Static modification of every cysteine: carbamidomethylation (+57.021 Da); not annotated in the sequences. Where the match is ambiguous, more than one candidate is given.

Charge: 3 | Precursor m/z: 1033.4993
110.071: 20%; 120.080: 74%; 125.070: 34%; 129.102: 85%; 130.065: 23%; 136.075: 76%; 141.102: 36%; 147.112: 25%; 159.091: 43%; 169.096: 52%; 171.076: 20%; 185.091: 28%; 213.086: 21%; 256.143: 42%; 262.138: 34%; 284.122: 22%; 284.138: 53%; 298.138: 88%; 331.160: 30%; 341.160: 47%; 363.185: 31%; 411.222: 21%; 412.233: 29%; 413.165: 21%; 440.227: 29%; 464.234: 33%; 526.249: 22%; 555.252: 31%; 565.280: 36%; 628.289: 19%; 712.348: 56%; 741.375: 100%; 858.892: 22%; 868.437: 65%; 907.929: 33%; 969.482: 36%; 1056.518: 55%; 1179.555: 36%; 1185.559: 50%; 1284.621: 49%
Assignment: SKDPAEIPWGVDGAEYVVESTGVFTTTDK
Probability: 99%
Modified residues: none
Chemical formula: C138H208N32O49
Theoretical neutral mass: 3097.4768 Da
Error: -0.2 ppm
Bonds covered: 14 of 28
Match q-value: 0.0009
Precursor neutral mass: 3097.476 Da
Termini: one end was not made by the enzyme
Interpreted peaks: 147.11: y1 | 262.14: y2 | 363.19: y3 | 464.23: y4 | 565.28: y5 | 712.35: y6 | 868.44: y8 | 969.48: y9 | 1056.52: y10 | 1185.56: y11 | 1284.62: y12 | 1179.56: y22²⁺ | 331.16: b3 | 628.29: b6 | 741.38: b7 | 907.93: b17²⁺ | 129.10: y1-H2O | 141.10: internal PA-CO | 169.10: internal PA | 185.09: internal DP-CO | 213.09: internal DP | 256.14: internal PW-CO | 284.12: internal DPA | 284.14: internal PW | 298.14: internal PAE | 341.16: internal PWG | 411.22: internal PAEI | 413.17: internal DPAE | 440.23: internal PWGV | 555.25: internal PWGVD | 120.08: F immonium | 136.08: Y immonium | 159.09: W immonium

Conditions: The sample analysed here came from Brugia malayi. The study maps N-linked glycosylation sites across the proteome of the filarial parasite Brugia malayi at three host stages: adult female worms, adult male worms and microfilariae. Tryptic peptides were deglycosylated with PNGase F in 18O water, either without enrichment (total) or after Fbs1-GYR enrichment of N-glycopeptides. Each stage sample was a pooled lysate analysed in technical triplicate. Sample details: material: microfilariae; time: microfilariae; treatment: PNGase F deglycosylation in 18O water; extract: total tryptic peptides (no enrichment). Digestion was done with trypsin. Spectra were acquired by HCD fragmentation; the instrument was Q Exactive.